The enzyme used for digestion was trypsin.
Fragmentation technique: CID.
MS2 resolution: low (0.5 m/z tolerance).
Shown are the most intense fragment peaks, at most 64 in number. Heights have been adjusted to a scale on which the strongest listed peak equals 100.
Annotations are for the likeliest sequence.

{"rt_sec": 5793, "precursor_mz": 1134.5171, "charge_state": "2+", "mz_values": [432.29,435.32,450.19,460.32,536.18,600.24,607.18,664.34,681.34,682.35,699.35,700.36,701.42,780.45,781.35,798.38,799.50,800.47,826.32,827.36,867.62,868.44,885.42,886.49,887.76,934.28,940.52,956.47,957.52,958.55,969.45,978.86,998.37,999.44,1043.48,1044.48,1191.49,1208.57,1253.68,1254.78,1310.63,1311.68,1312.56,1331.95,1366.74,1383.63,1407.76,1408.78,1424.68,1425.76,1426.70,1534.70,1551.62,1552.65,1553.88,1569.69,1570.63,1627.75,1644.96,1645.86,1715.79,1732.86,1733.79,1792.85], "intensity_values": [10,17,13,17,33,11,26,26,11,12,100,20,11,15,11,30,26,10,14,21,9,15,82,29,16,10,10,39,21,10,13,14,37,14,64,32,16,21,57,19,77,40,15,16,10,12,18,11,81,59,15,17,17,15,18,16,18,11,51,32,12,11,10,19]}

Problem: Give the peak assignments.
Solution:
* 435.32 = y(4)+
* 536.18 = y(5)+
* 699.35 = y(6)+
* 798.38 = y(7)+
* 885.42 = y(8)+
* 956.47 = y(9)+
* 1043.48 = y(10)+
* 1253.68 = y(12)+
* 1310.63 = y(13)+
* 1424.68 = y(14)+
* 1644.96 = y(16)+
* 1312.56 = b(13)+
* 1383.63 = b(14)+
* 1569.69 = b(16)+
* 1732.86 = b(17)+
* 682.35 = y(6)-NH3+
* 780.45 = y(7)-H2O+
* 868.44 = y(8)-NH3+
* 1627.75 = y(16)-NH3+
* 607.18 = b(6)-NH3+
* 664.34 = b(7)-NH3+
* 826.32 = b(8)-H2O+
* 827.36 = b(8)-NH3+
* 998.37 = b(10)-NH3+
* 1208.57 = b(12)-NH3+
* 1551.62 = b(16)-H2O+
* 1715.79 = b(17)-NH3+
* 681.34 = b(7)+ or y(6)-H2O+
* 700.36 = y(6)+ M+1
* 886.49 = y(8)+ M+1
* 957.52 = y(9)+ M+1
* 999.44 = b(10)-NH3+ M+1
* 1044.48 = y(10)+ M+1
* 1254.78 = y(12)+ M+1
* 1311.68 = y(13)+ M+1
* 1425.76 = y(14)+ M+1
* 1645.86 = y(16)+ M+1
* 1733.79 = b(17)+ M+1

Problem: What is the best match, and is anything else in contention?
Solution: QGGAYM[Oxidation]GYNGPLSASVYTSNSK
Assignment confidence: very strong, 99%